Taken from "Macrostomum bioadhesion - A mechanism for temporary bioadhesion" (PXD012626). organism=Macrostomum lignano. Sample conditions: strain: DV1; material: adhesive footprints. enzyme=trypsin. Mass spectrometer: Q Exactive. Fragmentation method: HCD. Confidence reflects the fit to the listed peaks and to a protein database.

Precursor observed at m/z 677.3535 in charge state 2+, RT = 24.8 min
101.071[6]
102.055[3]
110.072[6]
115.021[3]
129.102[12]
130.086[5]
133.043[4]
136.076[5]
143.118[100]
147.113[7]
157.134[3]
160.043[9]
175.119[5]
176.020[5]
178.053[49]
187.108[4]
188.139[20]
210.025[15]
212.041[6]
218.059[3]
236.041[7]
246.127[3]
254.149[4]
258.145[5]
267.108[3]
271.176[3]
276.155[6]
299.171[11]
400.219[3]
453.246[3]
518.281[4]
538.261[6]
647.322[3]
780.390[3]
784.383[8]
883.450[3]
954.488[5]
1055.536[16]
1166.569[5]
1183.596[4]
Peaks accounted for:
| m/z | ion |
|---|---|
| 147.11 | y1 +K |
| 276.16 | y2 +E |
| 518.28 | y4 +IE |
| 647.32 | y5 +E |
| 784.38 | y6 +H |
| 883.45 | y7 +V |
| 954.49 | y8 +A |
| 1055.54 | y9 +T |
| 1183.60 | y10 +Q |
| 299.17 | b2 +(+57.02)-IQ |
| 400.22 | b3 +T |
| 129.10 | y1-H2O |
| 130.09 | y1-NH3 |
| 258.15 | y2-H2O |
| 1166.57 | y10-NH3 |
| 453.25 | b4-H2O |
| 143.12 | a1 |
| 271.18 | a2 |
| 267.11 | internal-HE |
| 101.07 | imm(Q) |
| 102.06 | imm(E) |
| 110.07 | imm(H) |
Best candidate: (+57.02)-IQTAVHEIEEK (90%)
Mods: carbamidomethylation on the N-terminus; Elemental formula: C58H96N16O21; Calculated mass: 1352.6936 Da; Intensity explained: 59%; Backbone bonds with an ion: 9 of 10; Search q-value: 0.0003; Order taken from the database: I8-E9